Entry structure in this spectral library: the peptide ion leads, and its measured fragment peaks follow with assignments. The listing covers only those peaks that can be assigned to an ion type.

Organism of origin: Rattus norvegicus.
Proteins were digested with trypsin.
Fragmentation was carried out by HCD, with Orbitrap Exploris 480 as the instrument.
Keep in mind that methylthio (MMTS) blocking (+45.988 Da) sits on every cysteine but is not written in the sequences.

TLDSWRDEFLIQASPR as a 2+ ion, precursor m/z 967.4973
120.0808 <11> = immonium F
175.1191 <14> = y1
187.1448 <5> = a2
255.1446 <15> = y2-NH3
558.2984 <10> = y5
759.3867 <9> = b6
802.9114 <100> = y13++
860.4265 <8> = y14++
874.4092 <9> = b7
931.5268 <11> = y8
958.4853 <23> = p-H2O++
1003.4607 <7> = b8
1060.5630 <14> = y9
1158.5587 <7> = y10-NH3
1175.5844 <12> = y10
1263.5823 <8> = b10
1376.6920 <12> = b11
Confidence: secure, 99%

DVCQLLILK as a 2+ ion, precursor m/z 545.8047
129.1024 <4> = y1-H2O
130.0860 <5> = y1-NH3
147.1127 <11> = y1
187.1076 <100> = a2
199.1808 <2> = internal-LL-CO
215.1025 <20> = b2
227.1754 <4> = internal-LL
260.1966 <11> = y2
278.0624 <9> = internal-CQ
340.2592 <2> = internal-LLI
355.2361 <2> = internal-QLL
373.2807 <9> = y3
391.1469 <12> = internal-CQL
486.3651 <7> = y4
492.1617 <2> = b4
504.2300 <13> = internal-CQLL
599.4484 <12> = y5
605.2431 <2> = b5
710.4818 <4> = y6-NH3
727.5074 <6> = y6
859.4779 <2> = y7-NH3
876.5037 <40> = y7
Confidence: secure, 99%

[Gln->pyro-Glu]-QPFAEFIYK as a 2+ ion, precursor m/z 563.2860
120.0808 <100> = immonium F
129.1025 <10> = y1-H2O
130.0859 <6> = y1-NH3
136.0757 <10> = immonium Y
147.1127 <18> = y1
181.0969 <18> = a2
191.1181 <9> = internal-FA-CO
201.0868 <6> = internal-AE
209.0920 <29> = b2
219.1124 <9> = internal-FA
233.1663 <3> = internal-FI-CO
261.1604 <4> = internal-FI
277.1181 <4> = internal-EF
292.1654 <4> = y2-H2O
310.1761 <31> = y2
328.1655 <10> = a3
348.1555 <15> = internal-FAE
356.1607 <8> = b3
390.2038 <4> = internal-EFI
399.2017 <4> = a4
423.2612 <6> = y3
427.1956 <7> = b4
461.2430 <3> = internal-AEFI
495.2249 <5> = internal-FAEF
556.2416 <8> = b5
570.3287 <18> = y4
681.3579 <5> = y5-H2O
699.3712 <22> = y5
703.3123 <3> = b6
770.4085 <25> = y6
917.4753 <17> = y7
Confidence: secure, 99%